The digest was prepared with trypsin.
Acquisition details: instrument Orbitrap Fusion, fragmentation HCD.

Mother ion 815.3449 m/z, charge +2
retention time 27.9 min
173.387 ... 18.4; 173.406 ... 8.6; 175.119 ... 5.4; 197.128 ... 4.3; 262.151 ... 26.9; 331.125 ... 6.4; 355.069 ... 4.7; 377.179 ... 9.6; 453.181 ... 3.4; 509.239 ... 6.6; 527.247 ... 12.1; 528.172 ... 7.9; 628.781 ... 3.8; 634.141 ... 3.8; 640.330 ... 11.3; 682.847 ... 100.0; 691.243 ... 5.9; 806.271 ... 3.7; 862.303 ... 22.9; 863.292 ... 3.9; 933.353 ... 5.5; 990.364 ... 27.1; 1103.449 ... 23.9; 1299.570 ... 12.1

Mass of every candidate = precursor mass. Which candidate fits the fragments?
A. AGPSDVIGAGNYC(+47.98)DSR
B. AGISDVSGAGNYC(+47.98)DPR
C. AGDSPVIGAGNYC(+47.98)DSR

Option C: AGDSPVIGAGNYC(+47.98)DSR. How many b and y ions does each candidate match? 11 for A, 1 for B and 13 for C.

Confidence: probable
Fragment assignments: 175.12 y1 | 197.13 internal PV | 262.15 y2 | 331.13 b4 | 377.18 y3 | 509.24 b6-H2O | 527.25 b6 | 528.17 y4 | 640.33 b7 | 691.24 y5 | 862.30 y7 | 933.35 y8 | 990.36 y9 | 1103.45 y10 | 1299.57 y12